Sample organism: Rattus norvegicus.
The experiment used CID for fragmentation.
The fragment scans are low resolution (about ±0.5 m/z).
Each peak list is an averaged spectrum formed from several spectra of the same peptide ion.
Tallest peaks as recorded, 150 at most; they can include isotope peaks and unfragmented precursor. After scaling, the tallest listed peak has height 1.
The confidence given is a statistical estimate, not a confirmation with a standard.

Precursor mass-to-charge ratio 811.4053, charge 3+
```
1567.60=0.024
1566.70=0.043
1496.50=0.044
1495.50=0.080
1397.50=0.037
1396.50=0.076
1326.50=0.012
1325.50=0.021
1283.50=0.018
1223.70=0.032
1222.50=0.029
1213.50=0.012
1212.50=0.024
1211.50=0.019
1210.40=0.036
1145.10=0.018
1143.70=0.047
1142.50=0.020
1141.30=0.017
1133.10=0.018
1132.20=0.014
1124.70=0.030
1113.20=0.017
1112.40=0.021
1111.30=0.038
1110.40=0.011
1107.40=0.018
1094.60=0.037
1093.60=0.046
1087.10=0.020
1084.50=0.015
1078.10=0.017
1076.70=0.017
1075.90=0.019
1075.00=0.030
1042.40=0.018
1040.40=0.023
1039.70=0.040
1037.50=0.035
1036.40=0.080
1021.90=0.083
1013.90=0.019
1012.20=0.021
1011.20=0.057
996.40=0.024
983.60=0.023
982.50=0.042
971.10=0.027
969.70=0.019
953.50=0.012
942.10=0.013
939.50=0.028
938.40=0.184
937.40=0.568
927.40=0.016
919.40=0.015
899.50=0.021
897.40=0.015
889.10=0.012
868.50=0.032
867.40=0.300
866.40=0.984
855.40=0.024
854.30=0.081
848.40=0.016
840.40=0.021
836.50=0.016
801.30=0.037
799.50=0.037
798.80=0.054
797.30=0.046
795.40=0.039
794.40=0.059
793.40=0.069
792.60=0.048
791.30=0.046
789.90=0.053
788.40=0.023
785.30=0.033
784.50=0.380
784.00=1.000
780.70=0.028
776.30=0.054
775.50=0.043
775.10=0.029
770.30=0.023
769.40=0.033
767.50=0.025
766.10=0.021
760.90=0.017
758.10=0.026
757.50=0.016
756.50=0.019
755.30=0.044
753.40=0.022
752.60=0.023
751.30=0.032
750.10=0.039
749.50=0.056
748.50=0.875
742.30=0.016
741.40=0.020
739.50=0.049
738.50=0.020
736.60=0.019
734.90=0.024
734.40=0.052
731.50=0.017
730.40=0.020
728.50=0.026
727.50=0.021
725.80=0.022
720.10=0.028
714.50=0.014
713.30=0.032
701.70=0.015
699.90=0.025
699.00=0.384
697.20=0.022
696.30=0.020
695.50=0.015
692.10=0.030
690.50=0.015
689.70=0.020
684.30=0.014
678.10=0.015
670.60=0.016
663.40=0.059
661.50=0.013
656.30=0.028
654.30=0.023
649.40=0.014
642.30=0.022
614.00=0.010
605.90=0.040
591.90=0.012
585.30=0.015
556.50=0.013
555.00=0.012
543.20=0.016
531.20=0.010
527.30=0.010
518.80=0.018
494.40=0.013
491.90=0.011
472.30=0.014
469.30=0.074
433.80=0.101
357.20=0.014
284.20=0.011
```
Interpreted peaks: 866.40 (y7), 433.80 (y7 2+), 937.40 (y8), 1036.40 (y9), 1222.50 (y11), 725.80 (y13 2+), 789.90 (y14 2+), 1075.00 (y20 2+), 656.30 (b7), 755.30 (b8), 854.30 (b9), 982.50 (b10), 1111.30 (b11), 1210.40 (b12), 1325.50 (b13), 1396.50 (b14), 699.00 (b14 2+), 1495.50 (b15), 748.50 (b15 2+), 1566.70 (b16), 784.00 (b16 2+), 855.40 (b9 isotope), 867.40 (y7 isotope), 938.40 (y8 isotope), 983.60 (b10 isotope), 1037.50 (y9 isotope), 1112.40 (b11 isotope), 1211.50 (b12 isotope), 1326.50 (b13 isotope), 1397.50 (b14 isotope), 1496.50 (b15 isotope), 1567.60 (b16 isotope)
Proposed peptide: AIVAGDEVVQEVDAVAPDC[Carbamidomethyl]SFLK
Probability correct: 99%
Intensity explained: 61%
Cleavages seen: 11 of 22
From protein: Acyl-coenzyme A synthetase ACSM2, mitochondrial (Acsm2, O70490)
Organism: Rattus norvegicus
Order not shown by the fragments: A1-V3, A4-E7, P17-K23